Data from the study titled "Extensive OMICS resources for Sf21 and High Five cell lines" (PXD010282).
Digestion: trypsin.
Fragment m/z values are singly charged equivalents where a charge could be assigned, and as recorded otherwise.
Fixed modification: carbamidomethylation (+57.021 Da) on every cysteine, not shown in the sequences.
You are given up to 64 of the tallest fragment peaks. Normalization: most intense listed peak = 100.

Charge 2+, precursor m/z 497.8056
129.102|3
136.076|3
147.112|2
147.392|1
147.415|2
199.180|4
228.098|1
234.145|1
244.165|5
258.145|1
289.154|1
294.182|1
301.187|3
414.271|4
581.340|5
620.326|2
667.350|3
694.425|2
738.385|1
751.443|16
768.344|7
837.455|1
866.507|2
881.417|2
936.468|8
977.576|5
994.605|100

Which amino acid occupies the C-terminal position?
Lysine (K).

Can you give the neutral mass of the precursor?
The calculation (m/z − 1.00728) × 2 returns 993.597 Da.

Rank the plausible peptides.
PVRVELGPK - very strong

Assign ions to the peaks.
[(147.112, "y1"), (244.165, "y2"), (301.187, "y3"), (414.271, "y4"), (581.340, "b5"), (694.425, "b6"), (751.443, "b7"), (129.102, "y1-H2O"), (994.605, "parent")]

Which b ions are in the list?
b5, b6 and b7.

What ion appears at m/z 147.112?
It is y1 at m/z 147.112: the last residue (K), charge 1+.

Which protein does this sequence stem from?
Bifunctional glutamate/proline--tRNA ligase (LOC118275379, A0A9R0DQN4, Spodoptera frugiperda), residues 1545 to 1553; it is shared, with other genes numbering 2.